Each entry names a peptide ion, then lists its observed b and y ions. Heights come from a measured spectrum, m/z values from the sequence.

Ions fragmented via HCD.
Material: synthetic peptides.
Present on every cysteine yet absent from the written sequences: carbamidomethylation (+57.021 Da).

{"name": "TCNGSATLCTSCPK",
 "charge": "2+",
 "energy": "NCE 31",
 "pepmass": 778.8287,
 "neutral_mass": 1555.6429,
 "ms2": [[147.1128, 4, "y1"], [244.1656, 39, "y2"], [262.0856, 90, "b2"], [376.1285, 11, "b3"], [404.1962, 23, "y3"], [433.1500, 11, "b4"], [491.2282, 20, "y4"], [520.1820, 3, "b5"], [592.2759, 29, "y5"], [728.3049, 5, "y13 2+"], [752.3066, 74, "y6"], [865.3906, 60, "y7"], [966.4383, 85, "y8"], [1037.4755, 69, "y9"], [1124.5074, 33, "y10"], [1181.5289, 61, "y11"], [1295.5719, 100, "y12"]]}

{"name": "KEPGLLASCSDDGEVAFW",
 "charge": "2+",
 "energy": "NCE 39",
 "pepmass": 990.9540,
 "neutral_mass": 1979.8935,
 "ms2": [[205.0972, 100, "y1"], [258.1448, 19, "b2"], [352.1656, 57, "y2"], [412.2191, 3, "b4"], [525.3031, 26, "b5"], [638.3872, 19, "b6"], [665.8008, 3, "b13 2+"], [709.4243, 16, "b7"], [730.3221, 2, "b14 2+"], [796.4564, 7, "b8"], [956.4870, 5, "b9"], [1043.5190, 3, "b10"], [1158.5459, 4, "b11"], [1273.5729, 4, "b12"], [1330.5944, 4, "b13"], [1459.6370, 4, "b14"]]}

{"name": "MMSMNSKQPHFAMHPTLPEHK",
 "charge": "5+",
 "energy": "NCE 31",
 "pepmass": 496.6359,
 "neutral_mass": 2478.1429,
 "ms2": [[147.1128, 64, "y1"], [263.0883, 22, "b2"], [284.1717, 77, "y2"], [350.1203, 14, "b3"], [411.2294, 86, "y7 2+"], [413.2143, 6, "y3"], [479.7589, 11, "y8 2+"], [510.2671, 100, "y4"], [514.5942, 10, "y13 3+"], [557.2805, 9, "y14 3+"], [580.7977, 12, "y10 2+"], [599.9788, 14, "y15 3+"], [623.3511, 46, "y5"], [628.9894, 15, "y16 3+"], [654.3319, 23, "y11 2+"], [667.0037, 40, "y17 3+"], [710.6839, 20, "y18 3+"], [722.8613, 16, "y12 2+"], [724.3988, 37, "y6"], [739.6946, 26, "y19 3+"], [761.3271, 7, "b13 2+"], [771.3878, 56, "y13 2+"], [821.4516, 61, "y7"], [835.4170, 7, "y14 2+"], [1089.5510, 8, "y9"], [1160.5881, 6, "y10"], [1307.6565, 6, "y11"]]}

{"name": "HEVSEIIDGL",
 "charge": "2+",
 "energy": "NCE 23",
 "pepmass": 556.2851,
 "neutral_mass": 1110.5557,
 "ms2": [[132.1019, 19, "y1"], [189.1234, 35, "y2"], [267.1088, 3, "b2"], [304.1503, 36, "y3"], [348.1716, 8, "b6 2+"], [366.1772, 3, "b3"], [404.7136, 17, "b7 2+"], [417.2344, 10, "y4"], [453.2092, 2, "b4"], [462.2271, 4, "b8 2+"], [490.7378, 14, "b9 2+"], [530.3184, 2, "y5"], [582.2518, 21, "b5"], [695.3359, 100, "b6"], [808.4199, 70, "b7"], [923.4469, 48, "b8"], [980.4683, 33, "b9"]]}

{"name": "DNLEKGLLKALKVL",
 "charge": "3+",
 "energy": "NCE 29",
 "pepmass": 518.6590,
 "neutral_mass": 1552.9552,
 "ms2": [[132.1019, 72, "y1"], [230.0771, 100, "b2"], [231.1703, 45, "y2"], [272.1969, 3, "y5 2+"], [336.2444, 36, "y6 2+"], [343.1612, 22, "b3"], [359.2653, 14, "y3"], [392.7864, 15, "y7 2+"], [449.3284, 4, "y8 2+"], [472.2038, 12, "b4"], [472.3493, 15, "y4"], [477.8391, 28, "y9 2+"], [506.2953, 3, "b9 2+"], [541.8138, 5, "b10 2+"], [541.8866, 38, "y10 2+"], [543.3865, 53, "y5"], [598.3559, 10, "b11 2+"], [606.4079, 77, "y11 2+"], [657.3203, 7, "b6"], [662.4034, 83, "b12 2+"], [662.9500, 87, "y12 2+"], [671.4814, 25, "y6"], [711.9376, 73, "b13 2+"], [719.9714, 3, "y13 2+"], [770.4043, 25, "b7"], [784.5655, 4, "y7"], [883.4883, 18, "b8"], [954.6710, 3, "y9"], [1195.7045, 3, "b11"]]}

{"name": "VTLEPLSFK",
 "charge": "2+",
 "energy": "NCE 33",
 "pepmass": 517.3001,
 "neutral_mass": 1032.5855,
 "ms2": [[147.1128, 5, "y1"], [201.1234, 27, "b2"], [294.1812, 8, "y2"], [314.2074, 1, "b3"], [381.2133, 22, "y3"], [417.2420, 3, "y7 2+"], [443.2500, 2, "b4"], [467.7658, 1, "y8 2+"], [494.2973, 4, "y4"], [540.3028, 2, "b5"], [591.3501, 100, "y5"], [720.3926, 27, "y6"], [833.4767, 51, "y7"], [934.5244, 28, "y8"]]}

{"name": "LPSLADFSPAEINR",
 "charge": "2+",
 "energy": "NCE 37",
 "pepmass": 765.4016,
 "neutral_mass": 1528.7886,
 "ms2": [[175.1190, 23, "y1"], [211.1441, 35, "b2"], [289.1619, 11, "y2"], [298.1761, 83, "b3"], [393.7089, 1, "y7 2+"], [402.2459, 27, "y3"], [411.2602, 5, "b4"], [467.2431, 1, "y8 2+"], [482.2973, 3, "b5"], [531.2885, 7, "y4"], [597.3243, 6, "b6"], [602.3256, 6, "y5"], [699.3784, 85, "y6"], [708.8595, 3, "y13 2+"], [744.3926, 1, "b7"], [786.4105, 64, "y7"], [933.4789, 100, "y8"], [1048.5059, 69, "y9"], [1119.5430, 75, "y10"], [1128.5571, 1, "b11"], [1232.6270, 22, "y11"], [1319.6591, 44, "y12"], [1416.7118, 5, "y13"]]}

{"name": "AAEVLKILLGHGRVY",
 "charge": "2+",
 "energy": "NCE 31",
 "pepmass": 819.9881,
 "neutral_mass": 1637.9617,
 "ms2": [[143.0815, 23, "b2"], [182.0812, 4, "y1"], [272.1241, 82, "b3"], [281.1496, 1, "y2"], [371.1925, 85, "b4"], [437.2507, 5, "y3"], [457.7640, 2, "y8 2+"], [484.2766, 45, "b5"], [494.2722, 23, "y4"], [514.3060, 3, "y9 2+"], [578.3535, 29, "y10 2+"], [612.3715, 10, "b6"], [631.3311, 29, "y5"], [634.8955, 25, "y11 2+"], [679.9170, 31, "b13 2+"], [684.4297, 19, "y12 2+"], [688.3525, 100, "y6"], [725.4556, 51, "b7"], [729.4512, 26, "b14 2+"], [748.9510, 12, "y13 2+"], [784.4696, 6, "y14 2+"], [801.4366, 70, "y7"], [838.5397, 28, "b8"], [914.5207, 97, "y8"], [951.6237, 14, "b9"], [1008.6452, 5, "b10"], [1027.6047, 90, "y9"], [1145.7041, 6, "b11"], [1155.6997, 58, "y10"], [1268.7838, 34, "y11"], [1367.8522, 5, "y12"], [1496.8948, 1, "y13"]]}

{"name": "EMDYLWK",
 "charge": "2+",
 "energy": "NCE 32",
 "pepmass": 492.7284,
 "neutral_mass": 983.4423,
 "ms2": [[147.1128, 41, "y1"], [261.0904, 3, "b2"], [333.1921, 100, "y2"], [376.1173, 1, "b3"], [428.2071, 2, "y6 2+"], [446.2762, 52, "y3"], [609.3395, 31, "y4"], [724.3665, 61, "y5"], [855.4069, 8, "y6"]]}

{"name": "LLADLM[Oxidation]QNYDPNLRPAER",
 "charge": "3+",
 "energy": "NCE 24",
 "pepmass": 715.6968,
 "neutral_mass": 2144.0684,
 "ms2": [[175.1190, 3, "y1"], [227.1754, 42, "b2"], [298.2125, 9, "b3"], [314.6799, 1, "y5 2+"], [413.2395, 15, "b4"], [428.2434, 1, "y7 2+"], [472.2514, 2, "y4"], [476.7698, 81, "y8 2+"], [526.3235, 6, "b5"], [534.2833, 11, "y9 2+"], [615.8149, 12, "y10 2+"], [672.8364, 27, "y11 2+"], [736.8657, 39, "y12 2+"], [801.4175, 3, "b7"], [810.3834, 48, "y13 2+"], [866.9254, 23, "y14 2+"], [915.4604, 3, "b8"], [924.4389, 38, "y15 2+"], [952.5323, 11, "y8"], [959.9575, 100, "y16 2+"], [1016.4995, 7, "y17 2+"], [1078.5238, 2, "b9"], [1193.5507, 8, "b10"]]}